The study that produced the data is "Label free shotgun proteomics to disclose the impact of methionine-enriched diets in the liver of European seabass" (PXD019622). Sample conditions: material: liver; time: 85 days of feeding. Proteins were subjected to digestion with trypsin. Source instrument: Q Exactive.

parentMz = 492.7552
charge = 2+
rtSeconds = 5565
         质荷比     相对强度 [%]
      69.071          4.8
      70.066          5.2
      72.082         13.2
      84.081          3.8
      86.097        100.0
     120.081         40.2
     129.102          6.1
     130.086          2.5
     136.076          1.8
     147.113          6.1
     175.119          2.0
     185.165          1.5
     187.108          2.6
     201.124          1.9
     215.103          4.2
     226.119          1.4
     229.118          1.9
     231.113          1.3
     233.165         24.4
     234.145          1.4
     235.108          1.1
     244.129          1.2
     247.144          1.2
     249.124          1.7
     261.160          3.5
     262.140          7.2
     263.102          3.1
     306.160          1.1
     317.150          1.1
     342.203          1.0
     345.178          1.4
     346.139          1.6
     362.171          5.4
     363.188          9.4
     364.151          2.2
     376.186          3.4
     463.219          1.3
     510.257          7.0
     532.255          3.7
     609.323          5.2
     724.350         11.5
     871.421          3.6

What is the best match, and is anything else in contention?
IFDVFTDK, 99%

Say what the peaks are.
| m/z | ion |
|---|---|
| 72.082 | V immonium |
| 84.081 | K-NH3 immonium |
| 86.097 | L/I immonium |
| 120.081 | F immonium |
| 129.102 | y1-H2O |
| 130.086 | y1-NH3 |
| 147.113 | y1 |
| 187.108 | internal DV-CO |
| 215.103 | internal DV |
| 231.113 | internal FT-H2O |
| 233.165 | a2 |
| 235.108 | internal FD-CO |
| 244.129 | y2-H2O |
| 247.144 | internal VF |
| 249.124 | internal FT |
| 261.160 | b2 |
| 262.140 | y2 |
| 263.102 | internal FD |
| 345.178 | y3-H2O |
| 346.139 | internal FTD-H2O |
| 362.171 | internal FDV |
| 363.188 | y3 |
| 364.151 | internal FTD |
| 376.186 | b3 |
| 463.219 | internal DVFT |
| 510.257 | y4 |
| 609.323 | y5 |
| 724.350 | y6 |
| 871.421 | y7 |

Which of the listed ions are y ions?
y1, y2, y3, y4, y5, y6 and y7.

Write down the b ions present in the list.
b2 and b3.

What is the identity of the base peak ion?
Ion: L/I immonium. m/z: 86.097. Corresponds to the immonium ion of leucine or isoleucine.